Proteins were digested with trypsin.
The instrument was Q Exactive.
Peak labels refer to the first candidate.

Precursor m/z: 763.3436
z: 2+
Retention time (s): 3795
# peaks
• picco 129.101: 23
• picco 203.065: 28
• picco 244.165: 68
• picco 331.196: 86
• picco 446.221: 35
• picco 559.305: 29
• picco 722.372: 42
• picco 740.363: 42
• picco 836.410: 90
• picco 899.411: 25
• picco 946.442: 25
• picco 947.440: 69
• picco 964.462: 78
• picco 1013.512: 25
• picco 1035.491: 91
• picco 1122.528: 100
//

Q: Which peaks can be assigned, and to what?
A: 129.101: y1-H2O, 203.065: b2, 244.165: y2, 331.196: y3, 446.221: y4, 559.305: y5, 722.372: y6, 836.410: y7, 946.442: y8-H2O, 947.440: y8-NH3, 964.462: y8, 1035.491: y9, 1122.528: y10

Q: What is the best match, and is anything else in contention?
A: DSSNSAQNYLDSPK [confident]

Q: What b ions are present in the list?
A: b2.

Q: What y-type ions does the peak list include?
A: y2, y3, y4, y5, y6, y7, y8, y9 and y10.

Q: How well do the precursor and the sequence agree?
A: +2.2 ppm, based on a calculated m/z of 763.3419.

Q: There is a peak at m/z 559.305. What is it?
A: At m/z 559.305: y5, corresponding to the last 5 residues (LDSPK), charge 1+.